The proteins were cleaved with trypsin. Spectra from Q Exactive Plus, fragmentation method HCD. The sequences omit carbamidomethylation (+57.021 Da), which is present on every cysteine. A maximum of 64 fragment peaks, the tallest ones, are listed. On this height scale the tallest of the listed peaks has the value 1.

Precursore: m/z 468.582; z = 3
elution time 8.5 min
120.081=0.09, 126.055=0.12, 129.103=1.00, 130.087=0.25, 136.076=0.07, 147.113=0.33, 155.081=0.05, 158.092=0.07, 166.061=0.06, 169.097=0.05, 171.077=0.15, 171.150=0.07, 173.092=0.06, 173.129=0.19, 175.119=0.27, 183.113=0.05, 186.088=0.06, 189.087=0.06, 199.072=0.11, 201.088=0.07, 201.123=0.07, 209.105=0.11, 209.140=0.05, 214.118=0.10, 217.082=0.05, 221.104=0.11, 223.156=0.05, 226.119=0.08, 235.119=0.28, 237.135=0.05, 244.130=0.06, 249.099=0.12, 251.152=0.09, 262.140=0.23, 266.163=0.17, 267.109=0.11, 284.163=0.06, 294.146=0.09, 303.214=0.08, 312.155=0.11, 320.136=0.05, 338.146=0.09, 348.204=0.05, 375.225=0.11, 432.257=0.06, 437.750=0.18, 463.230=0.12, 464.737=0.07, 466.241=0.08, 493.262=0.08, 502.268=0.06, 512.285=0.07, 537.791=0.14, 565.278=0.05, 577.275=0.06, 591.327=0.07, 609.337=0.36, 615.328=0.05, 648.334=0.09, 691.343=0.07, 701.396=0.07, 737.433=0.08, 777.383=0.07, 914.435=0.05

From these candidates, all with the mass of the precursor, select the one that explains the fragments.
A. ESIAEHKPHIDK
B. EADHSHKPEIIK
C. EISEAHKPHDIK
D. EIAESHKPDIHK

Answer: A
b and y ions matched to peaks: 10 for A, 2 for B, 7 for C and 5 for D.

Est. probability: 0.99
Matched peaks: {"y_1-H2O": 129.103, "y_1-NH3": 130.087, "y_1": 147.113, "a_2": 189.087, "b_2-H2O": 199.072, "b_2": 217.082, "y_2-H2O": 244.130, "y_2": 262.140, "b_3-H2O": 312.155, "internal AEH-H2O": 320.136, "internal AEH": 338.146, "internal PHI": 348.204, "y_3": 375.225, "y_7(2+)": 437.750, "internal PHID": 463.230, "internal AEHK": 466.241, "y_8-H2O(2+)": 493.262, "y_8(2+)": 502.268, "y_4": 512.285, "y_9(2+)": 537.791, "y_5-H2O": 591.327, "y_5": 609.337, "y_6": 737.433}
Probable second peptide in the scan: GGVVNAAKEEHETDEKR (4+, m/z 467.98): y_1 175.119, b_3 214.118, y_2 303.214, y_3 432.257, y_5 648.334, y_7 914.435